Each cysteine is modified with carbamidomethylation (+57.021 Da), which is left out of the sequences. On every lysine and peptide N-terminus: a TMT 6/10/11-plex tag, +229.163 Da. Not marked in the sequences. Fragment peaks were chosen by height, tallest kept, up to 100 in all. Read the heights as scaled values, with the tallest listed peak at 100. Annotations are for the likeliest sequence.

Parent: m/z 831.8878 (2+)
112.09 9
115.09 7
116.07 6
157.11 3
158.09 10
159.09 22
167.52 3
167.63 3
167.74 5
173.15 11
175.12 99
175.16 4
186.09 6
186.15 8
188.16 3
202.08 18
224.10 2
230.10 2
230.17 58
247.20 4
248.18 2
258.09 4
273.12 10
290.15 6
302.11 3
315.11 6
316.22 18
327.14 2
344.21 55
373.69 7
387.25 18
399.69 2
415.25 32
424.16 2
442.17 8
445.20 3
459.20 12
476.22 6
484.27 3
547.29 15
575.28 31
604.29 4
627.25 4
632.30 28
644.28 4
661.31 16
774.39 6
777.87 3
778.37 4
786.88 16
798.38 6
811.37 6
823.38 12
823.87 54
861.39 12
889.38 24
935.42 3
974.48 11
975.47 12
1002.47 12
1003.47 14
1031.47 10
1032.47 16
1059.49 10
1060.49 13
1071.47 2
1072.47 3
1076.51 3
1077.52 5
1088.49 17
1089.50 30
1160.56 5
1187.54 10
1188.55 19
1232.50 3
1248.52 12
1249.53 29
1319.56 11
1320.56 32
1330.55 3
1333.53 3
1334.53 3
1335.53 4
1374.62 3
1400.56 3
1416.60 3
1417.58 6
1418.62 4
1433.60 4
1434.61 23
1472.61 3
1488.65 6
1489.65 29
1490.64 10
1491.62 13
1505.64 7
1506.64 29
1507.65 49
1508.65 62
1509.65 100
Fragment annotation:
m/z 175.12: y1 +R
m/z 290.15: y2 +D
m/z 476.22: y3 +W
m/z 661.31: y5 +GQ
m/z 774.39: y6 +I
m/z 1031.47: y8 +PC
m/z 1088.49: y9 +G
m/z 1248.52: y10 +C
m/z 1319.56: y11 +A
m/z 344.21: b1 +N
m/z 415.25: b2 +A
m/z 575.28: b3 +C
m/z 632.30: b4 +G
m/z 889.38: b6 +PC
m/z 1002.47: b7 +I
m/z 1059.49: b8 +G
m/z 1187.54: b9 +Q
m/z 1488.65: b11 +WD
m/z 157.11: y1-H2O
m/z 158.09: y1-NH3
m/z 273.12: y2-NH3
m/z 459.20: y3-NH3
m/z 644.28: y5-NH3
m/z 1071.47: y9-NH3
m/z 316.22: a1
m/z 387.25: a2
m/z 547.29: a3
m/z 861.39: a6
m/z 974.48: a7
m/z 823.38: precursor-NH3^2
m/z 315.11: internal-CGP
m/z 112.09: R-NH3 immonium
m/z 159.09: W immonium
m/z 230.17: intact tag
m/z 975.47: a7 isotope
m/z 1003.47: b7 isotope
Peptide candidates: {"NACGPCIGQWDR": 0.99}
Modifications: only the fixed ones
Elemental formula: C66[13C]4H108N21[15N]O21S2
Calculated monoisotopic mass: 1661.7605 Da
Mass error: +0.3 ppm
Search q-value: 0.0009
Termini: one end was not made by the enzyme

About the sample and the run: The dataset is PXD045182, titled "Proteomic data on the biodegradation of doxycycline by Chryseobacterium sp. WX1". Source species: Chryseobacterium sp. P567. Experimental condition: strain: WX1; material: cells; time: 24 h; medium: doxycycline degradation medium. The sample was digested using trypsin. MS instrument: Orbitrap Exploris 480 | fragmentation: HCD.